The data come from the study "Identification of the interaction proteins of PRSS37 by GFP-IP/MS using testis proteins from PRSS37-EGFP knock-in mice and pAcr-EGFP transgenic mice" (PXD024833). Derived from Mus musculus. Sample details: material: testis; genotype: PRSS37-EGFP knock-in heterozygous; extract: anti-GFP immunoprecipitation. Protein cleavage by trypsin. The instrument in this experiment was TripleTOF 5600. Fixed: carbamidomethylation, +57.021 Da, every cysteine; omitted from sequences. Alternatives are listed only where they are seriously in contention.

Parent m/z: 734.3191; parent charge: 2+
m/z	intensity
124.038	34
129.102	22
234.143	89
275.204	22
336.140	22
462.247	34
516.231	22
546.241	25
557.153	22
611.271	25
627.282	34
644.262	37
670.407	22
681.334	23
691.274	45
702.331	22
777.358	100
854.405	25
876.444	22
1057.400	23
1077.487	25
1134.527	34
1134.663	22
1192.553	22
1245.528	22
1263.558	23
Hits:
#1 GM[Oxidation]EGSNVGEEDISK [confident]
PTMs: oxidation on M2
Calculated monoisotopic mass: 1466.6195 Da
Intensity explained: 56%
Stretches of unproven order: G1-M2, S5-N6, G8-E10, D11-I12, S13-K14
Marked peaks:
- y_2, 234.143
- y_4, 462.247
- y_7, 777.358
- y_8, 876.444
- y_10, 1077.487
- y_11, 1134.527
- y_12, 1263.558
- b_7, 691.274
- y_1-H2O, 129.102
- y_6-H2O, 702.331
- y_12-H2O, 1245.528
- b_11-CH4SO, 1057.400